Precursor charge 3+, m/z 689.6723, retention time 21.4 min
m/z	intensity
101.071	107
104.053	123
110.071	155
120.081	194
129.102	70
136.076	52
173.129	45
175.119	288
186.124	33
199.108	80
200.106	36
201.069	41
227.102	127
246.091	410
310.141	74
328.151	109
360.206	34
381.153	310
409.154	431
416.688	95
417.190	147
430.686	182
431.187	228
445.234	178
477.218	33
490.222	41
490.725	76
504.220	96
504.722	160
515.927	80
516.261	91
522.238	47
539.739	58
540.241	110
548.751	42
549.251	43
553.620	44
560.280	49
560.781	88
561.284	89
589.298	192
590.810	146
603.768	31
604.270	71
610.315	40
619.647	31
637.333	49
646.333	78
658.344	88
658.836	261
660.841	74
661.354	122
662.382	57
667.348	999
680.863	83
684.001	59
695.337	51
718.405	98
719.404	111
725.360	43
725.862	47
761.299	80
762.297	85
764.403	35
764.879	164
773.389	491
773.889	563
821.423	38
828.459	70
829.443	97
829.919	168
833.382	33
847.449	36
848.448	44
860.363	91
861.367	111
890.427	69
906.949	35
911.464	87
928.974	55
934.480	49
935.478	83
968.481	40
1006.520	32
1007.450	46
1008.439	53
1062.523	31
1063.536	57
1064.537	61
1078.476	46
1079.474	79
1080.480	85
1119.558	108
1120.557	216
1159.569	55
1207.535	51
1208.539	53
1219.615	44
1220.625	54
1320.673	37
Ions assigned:
* 667.348 = y11^2
* 773.889 = y13^2 iso1
* 773.389 = y13^2
* 409.154 = b3
* 246.091 = b2
* 175.119 = y1
* 658.836 = y11-17^2
* 829.919 = y14^2
* 764.879 = y13-17^2
* 110.071 = imm H
* 104.053 = imm M
* 658.344 = y11-18^2
* 911.464 = y15^2
* 310.141 = int. PDP
* 684.001 = parent-17^3
* 1220.625 = y10-17 iso1
* 136.076 = imm Y
* 522.238 = b4
* 553.620 = y14^3
* 1219.615 = y10-17
* 968.481 = y16^2
* 610.315 = y10-17^2
* 821.423 = y14-17^2
Putative IDs:
  MNYLPDPGRYSHAAYRR: strong
Modified residues: none
Monoisotopic mass: 2065.9905 Da
Precursor error: +2.2 ppm
Share of listed intensity explained: 43%
Bonds covered: 6 of 16
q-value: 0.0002
Measured neutral mass: 2065.995 Da
Residues whose order the peaks leave open: P5-D6, P7-R16
Likely co-fragmented peptide: HEQHGGDVFAQPETVGGASEGPFNKR [z=4] - y6 718.405, b7 761.299, b8 860.363, y8 934.480, b10 1078.476, y11 1119.558

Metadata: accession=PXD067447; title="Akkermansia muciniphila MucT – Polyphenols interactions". The sample was obtained from Akkermansia muciniphila ATCC BAA-835. Digestion: trypsin. Fragmentation was carried out by HCD, with Orbitrap Exploris 480 as the instrument.